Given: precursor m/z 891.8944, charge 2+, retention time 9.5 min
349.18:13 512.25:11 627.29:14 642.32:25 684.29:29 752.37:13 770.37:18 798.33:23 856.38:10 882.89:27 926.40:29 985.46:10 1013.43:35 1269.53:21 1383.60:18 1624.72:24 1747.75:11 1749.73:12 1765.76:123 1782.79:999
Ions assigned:
349.18 → y3
512.25 → y4
642.32 → b6
684.29 → y6
752.37 → b7-18
770.37 → b7
798.33 → y7
856.38 → y15(2+)
882.89 → precursor-18(2+)
926.40 → y8
985.46 → b9
1013.43 → y9
1269.53 → y11
1383.60 → y12
1624.72 → y14
1782.79 → precursor
Candidate: ASQLNQQSQNGDYSSR (prob. 99%)
Precursor error: -10.4 ppm; Explained intensity: 89%; Backbone bonds with an ion: 11 of 15; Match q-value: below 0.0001; Protein match: alpha-glucosidase (PDIGIT_LOCUS1610, A0A9W4U4C5); Protein positions: 319-334; Protein's organism: Periconia digitata; Measured neutral mass: 1781.774 Da

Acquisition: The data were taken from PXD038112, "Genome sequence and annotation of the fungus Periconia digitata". Derived from Periconia digitata. Recorded for this sample: strain: Y3 (CNCM I-4278); material: mycelium. The digesting enzyme was trypsin. Spectra from timsTOF Pro.